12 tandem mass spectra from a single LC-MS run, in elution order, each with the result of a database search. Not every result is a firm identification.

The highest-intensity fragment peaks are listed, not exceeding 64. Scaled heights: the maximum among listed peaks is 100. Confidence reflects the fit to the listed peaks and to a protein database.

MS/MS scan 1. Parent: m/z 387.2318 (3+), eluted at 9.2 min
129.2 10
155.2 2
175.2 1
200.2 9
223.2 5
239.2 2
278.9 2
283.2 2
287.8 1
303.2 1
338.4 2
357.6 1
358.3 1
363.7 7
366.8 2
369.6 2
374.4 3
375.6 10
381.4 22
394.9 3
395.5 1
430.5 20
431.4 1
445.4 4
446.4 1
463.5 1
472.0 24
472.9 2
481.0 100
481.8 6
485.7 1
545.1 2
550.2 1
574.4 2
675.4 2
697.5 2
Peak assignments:
| m/z | ion |
|---|---|
| 481.0 | y9++ |
| 472.0 | y9-H2O++ |
| 381.4 | prec-H2O+++ |
| 430.5 | y8++ |
| 200.2 | b2 |
| 363.7 | y10+++ |
| 223.2 | y4++ |
| 445.4 | y4 |
| 394.9 | y7++ |
| 374.4 | y3 |
| 338.4 | y6++ |
| 675.4 | y6 |
| 545.1 | y10++ |
| 574.4 | y5 |
| 446.4 | y4 isotope |
Top candidate: AKTALTEAAKR
Probability: 0.99
Next best: nothing close
Mods: none
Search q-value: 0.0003
Residues the ladder does not order: A9-R11

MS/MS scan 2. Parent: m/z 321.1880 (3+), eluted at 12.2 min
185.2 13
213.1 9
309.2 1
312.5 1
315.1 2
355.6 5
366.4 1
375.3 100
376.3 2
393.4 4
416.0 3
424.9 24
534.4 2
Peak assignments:
| m/z | ion |
|---|---|
| 375.3 | y6++ |
| 424.9 | y7++ |
| 185.2 | a2 |
| 213.1 | b2 |
| 416.0 | y7-H2O++ |
| 534.4 | y4 |
Top candidate: LVSKEMVR
Probability: 0.90
Next best: nothing close
Mods: none
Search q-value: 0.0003
Residues the ladder does not order: S3-K4, E5-R8

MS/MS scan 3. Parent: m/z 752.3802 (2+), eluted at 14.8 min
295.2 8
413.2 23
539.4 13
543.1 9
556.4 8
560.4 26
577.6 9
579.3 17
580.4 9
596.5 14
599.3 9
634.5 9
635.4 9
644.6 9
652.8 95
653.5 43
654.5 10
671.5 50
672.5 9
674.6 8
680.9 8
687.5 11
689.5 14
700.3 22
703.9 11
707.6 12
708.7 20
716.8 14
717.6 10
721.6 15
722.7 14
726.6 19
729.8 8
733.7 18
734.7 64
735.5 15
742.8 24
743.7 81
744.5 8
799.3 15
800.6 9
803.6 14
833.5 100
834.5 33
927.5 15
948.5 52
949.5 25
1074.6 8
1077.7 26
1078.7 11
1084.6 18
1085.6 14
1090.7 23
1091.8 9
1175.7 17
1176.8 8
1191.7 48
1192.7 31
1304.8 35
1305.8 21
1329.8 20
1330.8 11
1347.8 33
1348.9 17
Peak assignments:
| m/z | ion |
|---|---|
| 833.5 | y7 |
| 652.8 | y11++ |
| 743.7 | prec-H2O++ |
| 948.5 | y8 |
| 671.5 | b6 |
| 1191.7 | y10 |
| 1304.8 | y11 |
| 834.5 | y7 isotope |
| 1192.7 | y10 isotope |
| 560.4 | y4 |
| 1077.7 | y9 |
| 949.5 | y8 isotope |
| 1305.8 | y11 isotope |
| 1329.8 | b12 |
| 927.5 | b9-NH3 |
| 689.5 | y5 |
| 596.5 | y10++ |
| 539.4 | b5-NH3 |
| 1330.8 | b12 isotope |
| 1078.7 | y9 isotope |
| 556.4 | b5 |
| 295.2 | b3-H2O |
Top candidate: AKLNEDGSEWAKR
Probability: 0.99
Next best: nothing close
Mods: none
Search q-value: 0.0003
Residues the ladder does not order: A1-K2, G7-S8, W10-K12

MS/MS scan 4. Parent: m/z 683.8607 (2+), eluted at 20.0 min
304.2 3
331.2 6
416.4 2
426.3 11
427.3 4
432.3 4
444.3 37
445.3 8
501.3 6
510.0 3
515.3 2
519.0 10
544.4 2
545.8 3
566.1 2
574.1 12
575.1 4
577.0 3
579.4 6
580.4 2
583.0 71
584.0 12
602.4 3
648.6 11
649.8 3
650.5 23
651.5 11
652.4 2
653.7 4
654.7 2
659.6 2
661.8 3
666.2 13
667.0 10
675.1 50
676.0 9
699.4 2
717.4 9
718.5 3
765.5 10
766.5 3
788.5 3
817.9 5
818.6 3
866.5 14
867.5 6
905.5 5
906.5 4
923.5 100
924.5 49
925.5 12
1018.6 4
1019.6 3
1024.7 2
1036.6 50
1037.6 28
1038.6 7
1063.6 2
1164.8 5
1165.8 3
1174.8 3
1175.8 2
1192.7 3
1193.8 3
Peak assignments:
| m/z | ion |
|---|---|
| 923.5 | y8 |
| 583.0 | y10++ |
| 1036.6 | y9 |
| 675.1 | prec-H2O++ |
| 924.5 | y8 isotope |
| 444.3 | b4 |
| 1037.6 | y9 isotope |
| 650.5 | y5 |
| 866.5 | y7 |
| 426.3 | b4-H2O |
| 651.5 | y5 isotope |
| 648.6 | y11++ |
| 765.5 | y6 |
| 519.0 | y9++ |
| 717.4 | b7 |
| 445.3 | b4 isotope |
| 579.4 | y4 |
| 331.2 | b3 |
| 501.3 | b5 |
| 867.5 | y7 isotope |
| 905.5 | y8-H2O |
| 1018.6 | y9-H2O |
| 432.3 | y3 |
| 718.5 | b7 isotope |
| 1174.8 | b11-H2O |
| 602.4 | b6 |
| 1192.7 | b11 |
| 766.5 | y6 isotope |
| 788.5 | b8 |
| 1193.8 | b11 isotope |
| 304.2 | y2 |
| 1063.6 | b10 |
| 699.4 | b7-H2O |
| 580.4 | y4 isotope |
Top candidate: AMKIGTDAFKER
Probability: 0.99
Next best: nothing close
Mods: none
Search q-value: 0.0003
Residues the ladder does not order: none

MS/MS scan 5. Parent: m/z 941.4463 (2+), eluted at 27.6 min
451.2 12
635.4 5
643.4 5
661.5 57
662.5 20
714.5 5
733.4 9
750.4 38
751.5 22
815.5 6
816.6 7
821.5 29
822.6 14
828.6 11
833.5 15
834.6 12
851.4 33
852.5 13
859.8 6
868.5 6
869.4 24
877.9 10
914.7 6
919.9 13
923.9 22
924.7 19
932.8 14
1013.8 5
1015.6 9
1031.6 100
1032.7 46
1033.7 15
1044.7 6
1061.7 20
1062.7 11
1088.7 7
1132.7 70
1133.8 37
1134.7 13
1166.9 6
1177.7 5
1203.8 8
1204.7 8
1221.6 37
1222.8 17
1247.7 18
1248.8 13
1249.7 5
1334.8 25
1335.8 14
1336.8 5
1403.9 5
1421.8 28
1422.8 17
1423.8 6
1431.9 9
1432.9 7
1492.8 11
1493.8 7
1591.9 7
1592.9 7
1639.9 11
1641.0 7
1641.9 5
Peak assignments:
| m/z | ion |
|---|---|
| 1031.6 | y9 |
| 1132.7 | y10 |
| 661.5 | y6 |
| 1032.7 | y9 isotope |
| 750.4 | b7 |
| 1133.8 | y10 isotope |
| 1221.6 | b11 |
| 851.4 | b8 |
| 821.5 | y7 |
| 1421.8 | y13 |
| 1334.8 | y12 |
| 751.5 | b7 isotope |
| 1061.7 | b10 |
| 662.5 | y6 isotope |
| 1247.7 | y11 |
| 1222.8 | b11 isotope |
| 1422.8 | y13 isotope |
| 833.5 | b8-H2O |
| 932.8 | prec-H2O++ |
| 1335.8 | y12 isotope |
| 822.6 | y7 isotope |
| 852.5 | b8 isotope |
| 1248.8 | y11 isotope |
| 451.2 | y4 |
| 1062.7 | b10 isotope |
| 1492.8 | y14 |
| 1639.9 | y15 |
| 1431.9 | b13 |
| 733.4 | b7-NH3 |
| 1204.7 | b11-NH3 |
| 1203.8 | b11-H2O |
| 1493.8 | y14 isotope |
| 1591.9 | b14 |
| 1432.9 | b13 isotope |
| 1592.9 | b14 isotope |
| 1641.0 | y15 isotope |
| 1044.7 | b10-NH3 |
| 643.4 | y6-H2O |
| 1013.8 | y9-H2O |
| 635.4 | b6 |
Top candidate: KNFASSDTPLC[+57.0215]PLC[+57.0215]GSK
Probability: 0.99
Next best: nothing close
Mods: carbamidomethylation on C11 and carbamidomethylation on C14
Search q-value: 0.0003
Residues the ladder does not order: K1-N2, P9-L10, P12-L13, G15-K17

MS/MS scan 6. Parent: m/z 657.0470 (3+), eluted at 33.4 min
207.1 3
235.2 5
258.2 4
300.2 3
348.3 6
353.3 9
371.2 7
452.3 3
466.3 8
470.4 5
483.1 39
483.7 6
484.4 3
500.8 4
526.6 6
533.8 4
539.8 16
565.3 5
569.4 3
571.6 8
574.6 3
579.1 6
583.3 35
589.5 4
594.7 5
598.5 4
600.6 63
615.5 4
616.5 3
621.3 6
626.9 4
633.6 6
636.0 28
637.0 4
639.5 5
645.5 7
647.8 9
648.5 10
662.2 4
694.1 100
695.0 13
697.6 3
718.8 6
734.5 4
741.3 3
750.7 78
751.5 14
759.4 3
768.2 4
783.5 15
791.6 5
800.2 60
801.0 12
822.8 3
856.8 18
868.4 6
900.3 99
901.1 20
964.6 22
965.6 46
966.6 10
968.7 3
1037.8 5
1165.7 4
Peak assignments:
| m/z | ion |
|---|---|
| 694.1 | y13++ |
| 900.3 | y17++ |
| 750.7 | y14++ |
| 600.6 | y17+++ |
| 800.2 | y15++ |
| 583.3 | b6 |
| 856.8 | y16++ |
| 353.3 | b4-H2O |
| 571.6 | y16+++ |
| 645.5 | y12++ |
| 371.2 | b4 |
| 621.3 | y6 |
| 470.4 | b5 |
| 734.5 | y7 |
| 258.2 | b3 |
| 452.3 | b5-H2O |
Top candidate: AVSLVLPELKGKLNGGAM[+15.9949]R
Probability: 0.90
Next best: nothing close
Mods: oxidation on M18
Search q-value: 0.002
Residues the ladder does not order: A1-V2, E8-K12, N14-R19

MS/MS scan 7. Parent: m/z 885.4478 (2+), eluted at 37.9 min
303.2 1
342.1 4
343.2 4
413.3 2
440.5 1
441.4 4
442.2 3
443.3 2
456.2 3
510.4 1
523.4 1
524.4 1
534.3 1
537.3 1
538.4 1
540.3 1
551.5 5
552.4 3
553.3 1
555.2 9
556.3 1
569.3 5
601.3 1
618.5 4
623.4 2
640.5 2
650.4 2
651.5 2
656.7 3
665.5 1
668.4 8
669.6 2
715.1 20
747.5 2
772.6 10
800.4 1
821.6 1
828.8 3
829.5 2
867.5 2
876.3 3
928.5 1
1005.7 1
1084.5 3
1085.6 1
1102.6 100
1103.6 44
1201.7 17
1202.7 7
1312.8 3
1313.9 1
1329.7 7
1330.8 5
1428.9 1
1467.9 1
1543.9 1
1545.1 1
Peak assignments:
| m/z | ion |
|---|---|
| 1102.6 | y8 |
| 1103.6 | y8 isotope |
| 715.1 | y11++ |
| 1201.7 | y9 |
| 772.6 | y12++ |
| 668.4 | b6 |
| 1202.7 | y9 isotope |
| 1329.7 | y10 |
| 569.3 | b5 |
| 1330.8 | y10 isotope |
| 551.5 | b5-H2O |
| 342.1 | b3 |
| 441.4 | b4 |
| 618.5 | y4 |
| 1312.8 | y10-NH3 |
| 1084.5 | y8-H2O |
| 828.8 | y13++ |
| 640.5 | a6 |
| 669.6 | b6 isotope |
| 1313.9 | y10-NH3 isotope |
Top candidate: ILDVQVPEEEWEKR
Probability: 0.99
Next best: nothing close
Mods: none
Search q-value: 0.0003
Residues the ladder does not order: P7-E10, W11-R14

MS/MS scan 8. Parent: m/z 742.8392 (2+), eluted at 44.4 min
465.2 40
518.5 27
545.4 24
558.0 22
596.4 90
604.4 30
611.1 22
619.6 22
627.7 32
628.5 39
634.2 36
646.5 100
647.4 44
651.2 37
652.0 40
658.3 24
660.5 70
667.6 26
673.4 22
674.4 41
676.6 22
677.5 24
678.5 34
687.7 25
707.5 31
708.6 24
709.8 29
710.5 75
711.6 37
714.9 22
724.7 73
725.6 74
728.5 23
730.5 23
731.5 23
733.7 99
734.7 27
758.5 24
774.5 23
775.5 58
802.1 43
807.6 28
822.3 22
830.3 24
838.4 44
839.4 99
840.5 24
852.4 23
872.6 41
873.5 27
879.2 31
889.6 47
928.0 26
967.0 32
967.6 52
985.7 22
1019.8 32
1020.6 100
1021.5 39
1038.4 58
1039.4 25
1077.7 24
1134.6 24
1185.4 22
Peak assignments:
| m/z | ion |
|---|---|
| 1020.6 | b9 |
| 733.7 | prec-H2O++ |
| 596.4 | y6 |
| 710.5 | y7 |
| 775.5 | b7 |
| 1038.4 | y10 |
| 967.6 | y9 |
| 889.6 | b8 |
| 838.4 | y8 |
| 465.2 | y5 |
| 1021.5 | b9 isotope |
| 711.6 | y7 isotope |
| 518.5 | b5 |
| 1039.4 | y10 isotope |
| 1077.7 | b10 |
| 758.5 | b7-NH3 |
| 1134.6 | b11 |
| 1185.4 | y11 |
| 619.6 | a6 |
Top candidate: LVSFAEQNMGGGQF
Probability: 0.99
Next best: nothing close
Mods: none
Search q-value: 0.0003
Residues the ladder does not order: L1-S3, G12-F14

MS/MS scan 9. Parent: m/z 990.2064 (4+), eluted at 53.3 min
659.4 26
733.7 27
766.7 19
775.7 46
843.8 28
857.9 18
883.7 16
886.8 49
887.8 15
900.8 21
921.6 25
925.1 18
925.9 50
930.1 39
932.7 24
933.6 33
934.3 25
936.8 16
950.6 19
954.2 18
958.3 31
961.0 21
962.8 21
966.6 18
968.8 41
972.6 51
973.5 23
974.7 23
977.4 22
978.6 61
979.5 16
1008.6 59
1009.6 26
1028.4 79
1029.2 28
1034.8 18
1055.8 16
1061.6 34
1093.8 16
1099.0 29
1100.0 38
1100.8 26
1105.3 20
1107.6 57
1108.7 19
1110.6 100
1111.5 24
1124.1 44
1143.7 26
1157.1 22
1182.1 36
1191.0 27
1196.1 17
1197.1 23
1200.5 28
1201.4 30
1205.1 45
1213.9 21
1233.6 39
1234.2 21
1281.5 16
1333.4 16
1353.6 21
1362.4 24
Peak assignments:
| m/z | ion |
|---|---|
| 1028.4 | y28+++ |
| 1008.6 | y9 |
| 1107.6 | y10 |
| 775.7 | y14++ |
| 1205.1 | b22++ |
| 1061.6 | y29+++ or y19-H2O++ |
| 933.6 | y26+++ |
| 1099.0 | y20++ |
| 1200.5 | y22++ |
| 659.4 | y6 |
| 1009.6 | y9 isotope |
| 921.6 | y8 |
| 1362.4 | b25++ |
| 1108.7 | y10 isotope |
Top candidate: ENGDDVFVHFSAIQSDGFKSLDEGQKVSFDVEQGAR
Probability: 0.90
Next best: nothing close
Mods: none
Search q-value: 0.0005
Residues the ladder does not order: E1-V8, H9-F10, S11-Q14, S15-D16, G17-D22, E23-Q25, F29-D30, V31-R36

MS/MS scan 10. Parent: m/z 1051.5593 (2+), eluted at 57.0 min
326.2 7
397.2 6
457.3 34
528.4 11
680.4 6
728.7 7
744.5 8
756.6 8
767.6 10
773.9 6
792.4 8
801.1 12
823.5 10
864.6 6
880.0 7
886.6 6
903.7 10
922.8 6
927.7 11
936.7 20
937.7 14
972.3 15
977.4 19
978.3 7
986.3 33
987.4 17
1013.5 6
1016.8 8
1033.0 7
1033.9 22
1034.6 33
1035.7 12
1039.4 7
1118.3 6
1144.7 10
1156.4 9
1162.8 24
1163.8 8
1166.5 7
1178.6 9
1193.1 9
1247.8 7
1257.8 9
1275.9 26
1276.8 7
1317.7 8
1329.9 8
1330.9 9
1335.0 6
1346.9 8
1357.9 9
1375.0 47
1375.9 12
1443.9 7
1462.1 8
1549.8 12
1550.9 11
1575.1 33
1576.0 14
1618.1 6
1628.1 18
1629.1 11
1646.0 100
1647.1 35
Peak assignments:
| m/z | ion |
|---|---|
| 1646.0 | b14 |
| 1375.0 | b11 |
| 1647.1 | b14 isotope |
| 457.3 | y4 |
| 986.3 | b17++ |
| 1034.6 | b8 |
| 1575.1 | y14 |
| 1275.9 | b10 |
| 1162.8 | b9 |
| 936.7 | b16++ |
| 1628.1 | b14-H2O |
| 1576.0 | y14 isotope |
| 1375.9 | b11 isotope |
| 1035.7 | b8 isotope |
| 528.4 | b4 or y5 |
| 1629.1 | b14-H2O isotope |
| 823.5 | b14++ |
| 1144.7 | b9-H2O |
| 903.7 | b7 |
| 1257.8 | b10-H2O |
| 1357.9 | b11-NH3 |
| 756.6 | b6 |
| 1462.1 | b12 |
| 1163.8 | b9 isotope |
| 1329.9 | y12-NH3 |
| 728.7 | y7 |
| 1276.8 | b10 isotope |
| 1247.8 | a10 |
| 1618.1 | a14 |
| 886.6 | b7-NH3 |
| 922.8 | y9-H2O |
Top candidate: ELRENNFMKIVSLAPEVI
Probability: 0.99
Next best: nothing close
Mods: none
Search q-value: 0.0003
Residues the ladder does not order: E1-E4, L13-A14, P15-E16

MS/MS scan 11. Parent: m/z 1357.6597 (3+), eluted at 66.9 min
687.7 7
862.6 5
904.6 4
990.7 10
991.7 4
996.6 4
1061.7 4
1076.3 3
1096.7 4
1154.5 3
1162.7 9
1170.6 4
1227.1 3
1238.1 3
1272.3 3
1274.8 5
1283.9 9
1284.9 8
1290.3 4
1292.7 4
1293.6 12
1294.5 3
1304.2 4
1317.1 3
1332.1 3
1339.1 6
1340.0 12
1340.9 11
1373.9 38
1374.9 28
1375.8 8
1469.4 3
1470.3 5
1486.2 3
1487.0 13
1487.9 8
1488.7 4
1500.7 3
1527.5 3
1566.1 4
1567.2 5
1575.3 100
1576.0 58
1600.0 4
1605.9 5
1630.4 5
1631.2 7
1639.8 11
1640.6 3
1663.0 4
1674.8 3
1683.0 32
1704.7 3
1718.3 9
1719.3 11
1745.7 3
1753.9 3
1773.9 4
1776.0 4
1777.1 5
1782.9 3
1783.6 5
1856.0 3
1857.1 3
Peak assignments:
| m/z | ion |
|---|---|
| 1575.3 | y29++ |
| 1373.9 | y14 |
| 1374.9 | y14 isotope |
| 1487.0 | y15 |
| 1293.6 | b22++ |
| 990.7 | y10 |
| 1162.7 | y12 |
| 1718.3 | y32++ |
| 1487.9 | y15 isotope |
| 687.7 | y14++ |
| 862.6 | y8 |
| 1274.8 | y24++ |
| 1600.0 | y16 |
| 1061.7 | y11 |
| 991.7 | y10 isotope |
| 1154.5 | y22++ |
| 1469.4 | y27++ |
Top candidate: M[+15.9949]NIFDASQPNFLEQLDLSKYTLLPNTAGASTAEEAVR
Probability: 0.90
Next best: nothing close
Mods: oxidation on M1
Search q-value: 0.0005
Residues the ladder does not order: M1-D5, A6-Q8, P9-N10, F11-E13, Q14-L15, D16-T21, P24-N25, G28-A29, S30-R37

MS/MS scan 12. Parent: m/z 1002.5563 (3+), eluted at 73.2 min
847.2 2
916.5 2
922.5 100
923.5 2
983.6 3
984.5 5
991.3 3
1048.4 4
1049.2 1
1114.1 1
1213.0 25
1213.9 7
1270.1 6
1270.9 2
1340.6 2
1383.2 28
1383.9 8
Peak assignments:
| m/z | ion |
|---|---|
| 922.5 | y25+++ |
| 1383.2 | y25++ |
| 1213.0 | y22++ |
| 1383.9 | y13-H2O |
| 1048.4 | y19++ |
| 983.6 | y18++ |
Top candidate: LQPENPTMEPIILQNVSILGKVIGVFR
Probability: 0.60
Next best: nothing close

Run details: The sample was prepared from Bacillus subtilis subsp. subtilis str. 168. Experimental condition: strain: 168 trp+; material: cells (intracellular proteins); extract: Arg-C digest; method: LTQ Orbitrap Elite, CID. The experiment used CID for fragmentation. Fragment m/z values are accurate only to about 0.5.